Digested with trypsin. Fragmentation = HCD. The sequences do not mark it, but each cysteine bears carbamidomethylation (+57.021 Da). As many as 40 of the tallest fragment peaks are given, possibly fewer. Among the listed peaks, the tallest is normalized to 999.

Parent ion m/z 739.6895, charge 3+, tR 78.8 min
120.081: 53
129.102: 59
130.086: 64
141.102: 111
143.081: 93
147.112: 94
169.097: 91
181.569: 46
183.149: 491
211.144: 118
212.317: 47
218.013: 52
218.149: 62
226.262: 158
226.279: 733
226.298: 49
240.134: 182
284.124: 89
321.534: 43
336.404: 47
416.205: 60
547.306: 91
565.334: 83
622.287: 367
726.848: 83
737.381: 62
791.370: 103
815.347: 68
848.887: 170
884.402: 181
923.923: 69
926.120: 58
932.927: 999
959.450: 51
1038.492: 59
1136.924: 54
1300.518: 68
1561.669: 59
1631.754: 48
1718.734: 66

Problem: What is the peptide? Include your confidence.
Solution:
* AAPLPADEDEDSLRGDLFSAK | 0.90

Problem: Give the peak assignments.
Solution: 120.08 -> immonium F | 129.10 -> y1-H2O | 130.09 -> y1-NH3 | 141.10 -> int AP-CO | 143.08 -> b2 | 147.11 -> y1 | 169.10 -> int AP | 183.15 -> int PL-CO | 211.14 -> int PL | 218.15 -> y2 | 240.13 -> b3 | 284.12 -> int PAD | 547.31 -> y10^2 | 565.33 -> y5 | 726.85 -> y13^2 | 737.38 -> y7 | 791.37 -> y14^2 | 848.89 -> y15^2 | 884.40 -> y16^2 | 923.92 -> y17-H2O^2 | 932.93 -> y17^2

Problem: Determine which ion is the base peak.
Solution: Peak at m/z 932.927, assigned y17^2: the last 17 residues (PADEDEDSLRGDLFSAK), charge 2+.